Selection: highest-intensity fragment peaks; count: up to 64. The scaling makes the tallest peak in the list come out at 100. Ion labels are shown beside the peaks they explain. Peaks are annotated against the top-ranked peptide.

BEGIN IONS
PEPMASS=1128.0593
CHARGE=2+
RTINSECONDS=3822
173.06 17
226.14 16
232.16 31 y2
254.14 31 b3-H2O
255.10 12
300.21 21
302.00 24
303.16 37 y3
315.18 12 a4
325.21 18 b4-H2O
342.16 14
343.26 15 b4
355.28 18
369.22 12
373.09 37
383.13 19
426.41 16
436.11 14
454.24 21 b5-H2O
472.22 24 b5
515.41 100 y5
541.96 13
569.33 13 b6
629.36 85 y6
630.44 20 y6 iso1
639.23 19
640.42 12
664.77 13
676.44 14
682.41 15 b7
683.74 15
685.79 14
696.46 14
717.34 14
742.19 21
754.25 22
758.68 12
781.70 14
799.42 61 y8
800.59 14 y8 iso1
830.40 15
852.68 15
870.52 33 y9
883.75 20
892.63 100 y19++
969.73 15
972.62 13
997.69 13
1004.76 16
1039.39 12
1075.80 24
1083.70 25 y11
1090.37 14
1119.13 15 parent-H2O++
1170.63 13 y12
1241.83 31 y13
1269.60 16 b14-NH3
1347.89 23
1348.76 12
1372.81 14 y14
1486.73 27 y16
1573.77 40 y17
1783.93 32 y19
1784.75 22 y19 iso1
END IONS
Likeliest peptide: VATAEPISGGMASNVAGLNPDAGR - 0.99
Modified residues: none; Elemental formula: C93H155N29O34S; Monoisotopic mass: 2254.1012 Da; Share of listed intensity explained: 59%; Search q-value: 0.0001; Protein: M23ase beta-sheet core domain-containing protein (TK0001_1208, A0A2N9AKW4); Residues the ladder does not order: V1-A4, N14-V15, G17-L18, P20-D21, G23-R24

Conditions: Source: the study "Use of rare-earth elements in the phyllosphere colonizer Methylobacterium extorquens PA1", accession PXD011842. organism=Methylorubrum extorquens PA1. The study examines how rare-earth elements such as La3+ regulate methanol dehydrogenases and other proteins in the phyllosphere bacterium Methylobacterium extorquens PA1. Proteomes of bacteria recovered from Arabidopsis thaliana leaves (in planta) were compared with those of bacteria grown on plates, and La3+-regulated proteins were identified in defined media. The sample: strain: PA1; material: bacterial cells. Digestion of the proteins employed trypsin. Mass spectrometer Orbitrap Fusion, fragmentation HCD. Fragment tolerance: 0.5 m/z.